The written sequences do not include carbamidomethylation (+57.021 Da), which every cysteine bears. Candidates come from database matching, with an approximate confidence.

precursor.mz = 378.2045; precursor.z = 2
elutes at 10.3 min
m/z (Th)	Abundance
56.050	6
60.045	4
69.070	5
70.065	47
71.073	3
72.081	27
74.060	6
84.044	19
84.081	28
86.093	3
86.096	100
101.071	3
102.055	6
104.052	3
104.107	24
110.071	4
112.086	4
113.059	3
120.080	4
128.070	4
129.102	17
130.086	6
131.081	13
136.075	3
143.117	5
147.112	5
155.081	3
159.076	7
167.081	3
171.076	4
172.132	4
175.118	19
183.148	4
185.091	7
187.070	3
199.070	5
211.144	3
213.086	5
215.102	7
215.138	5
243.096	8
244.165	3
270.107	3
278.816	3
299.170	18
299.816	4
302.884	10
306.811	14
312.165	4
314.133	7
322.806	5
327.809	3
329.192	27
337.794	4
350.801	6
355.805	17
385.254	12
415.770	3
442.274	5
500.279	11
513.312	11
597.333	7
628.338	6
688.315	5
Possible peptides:
  (+26)-TDAIPGR - probable, 85%
Mods: an acetaldehyde adduct on the N-terminus | Precursor mass error: -3.8 ppm | Intensity explained: 41% | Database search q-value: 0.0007 | Order taken from the database: P5-G6
Assigned peaks: imm. P at 70.07, imm. T at 74.06, imm. L/I at 86.10, imm. R-NH3 at 112.09, b1 at 128.07, y1 at 175.12, a2 at 215.10, b2 at 243.10, y3-NH3 at 312.17, b3 at 314.13, y3 at 329.19, y4 at 442.27, y5 at 513.31, y6 at 628.34

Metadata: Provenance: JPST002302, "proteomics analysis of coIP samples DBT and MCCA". In terms of species, the sample is from Mus musculus. Proteins were subjected to digestion with trypsin. The peptide ions were fragmented by HCD; the mass spectrometer was Q Exactive.